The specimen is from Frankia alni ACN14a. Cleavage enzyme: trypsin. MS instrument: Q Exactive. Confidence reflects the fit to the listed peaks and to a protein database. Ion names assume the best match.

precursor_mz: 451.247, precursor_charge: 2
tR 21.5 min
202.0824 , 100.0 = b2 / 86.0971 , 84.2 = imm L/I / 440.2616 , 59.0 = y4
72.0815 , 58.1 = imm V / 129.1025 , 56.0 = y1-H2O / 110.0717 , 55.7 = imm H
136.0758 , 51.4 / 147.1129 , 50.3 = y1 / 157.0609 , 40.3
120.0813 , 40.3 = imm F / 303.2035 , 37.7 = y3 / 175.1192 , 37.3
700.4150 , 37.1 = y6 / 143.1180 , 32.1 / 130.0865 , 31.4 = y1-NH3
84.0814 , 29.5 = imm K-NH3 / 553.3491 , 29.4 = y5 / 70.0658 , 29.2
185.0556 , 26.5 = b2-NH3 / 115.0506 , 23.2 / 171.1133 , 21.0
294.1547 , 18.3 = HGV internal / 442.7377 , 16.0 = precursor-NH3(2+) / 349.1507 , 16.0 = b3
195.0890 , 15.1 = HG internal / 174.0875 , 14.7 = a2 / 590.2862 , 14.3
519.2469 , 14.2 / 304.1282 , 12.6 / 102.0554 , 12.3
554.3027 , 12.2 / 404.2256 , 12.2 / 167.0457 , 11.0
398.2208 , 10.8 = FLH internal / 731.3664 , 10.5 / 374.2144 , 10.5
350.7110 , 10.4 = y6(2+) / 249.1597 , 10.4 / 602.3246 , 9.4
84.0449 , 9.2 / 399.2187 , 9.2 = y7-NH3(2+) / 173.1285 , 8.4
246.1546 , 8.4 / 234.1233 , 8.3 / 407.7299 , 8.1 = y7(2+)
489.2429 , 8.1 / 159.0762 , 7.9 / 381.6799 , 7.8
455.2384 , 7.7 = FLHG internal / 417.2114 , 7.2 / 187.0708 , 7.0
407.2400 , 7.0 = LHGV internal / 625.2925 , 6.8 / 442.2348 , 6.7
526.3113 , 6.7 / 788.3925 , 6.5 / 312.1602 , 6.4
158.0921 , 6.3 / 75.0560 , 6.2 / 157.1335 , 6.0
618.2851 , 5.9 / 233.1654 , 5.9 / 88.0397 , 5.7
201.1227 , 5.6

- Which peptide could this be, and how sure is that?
  SNFLHGVK (very high)
Probable co-eluting peptide: LGEIDQAR (2+, m/z 451.24): b2 171.1133, y1 175.1192, y2 246.1546, y3 374.2144, y4 489.2429, y5 602.3246, y6 731.3664, y7 788.3925